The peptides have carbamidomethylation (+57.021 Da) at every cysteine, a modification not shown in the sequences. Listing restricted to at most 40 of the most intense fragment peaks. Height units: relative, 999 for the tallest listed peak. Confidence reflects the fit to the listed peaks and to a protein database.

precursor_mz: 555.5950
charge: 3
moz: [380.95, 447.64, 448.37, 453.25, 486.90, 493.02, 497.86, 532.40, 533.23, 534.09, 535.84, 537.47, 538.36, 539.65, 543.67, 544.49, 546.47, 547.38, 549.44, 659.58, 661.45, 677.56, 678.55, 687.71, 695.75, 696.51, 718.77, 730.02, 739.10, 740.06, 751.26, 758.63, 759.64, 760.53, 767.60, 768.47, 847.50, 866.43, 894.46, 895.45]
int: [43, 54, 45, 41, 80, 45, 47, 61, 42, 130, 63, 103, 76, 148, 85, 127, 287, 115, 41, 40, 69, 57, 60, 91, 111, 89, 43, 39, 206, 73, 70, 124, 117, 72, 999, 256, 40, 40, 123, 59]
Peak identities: 695.75 y11++, 739.10 y12++ +S, 767.60 y13++ +G, 453.25 b8++, 678.55 b12++, 758.63 y13-H2O++, 544.49 b10-H2O++
Best candidate: MGSNDREDVTHLYK
Estimated confidence: 99%
Modifications: none
Elemental formula: C69H109N21O25S
Calculated mass: 1663.7624 Da
Error: +0.5 ppm
Explained intensity: 38%
Cleavages seen: 5 of 13
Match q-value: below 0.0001

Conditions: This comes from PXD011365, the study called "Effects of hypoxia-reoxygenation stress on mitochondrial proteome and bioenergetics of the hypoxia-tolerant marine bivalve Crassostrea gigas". Sample organism: Magallana gigas. Experimental condition: material: gill mitochondria; extract: phosphoprotein-enriched mitochondrial proteins. Proteins were subjected to digestion with trypsin. Fragments were measured at unit resolution, so match them within 0.5 m/z.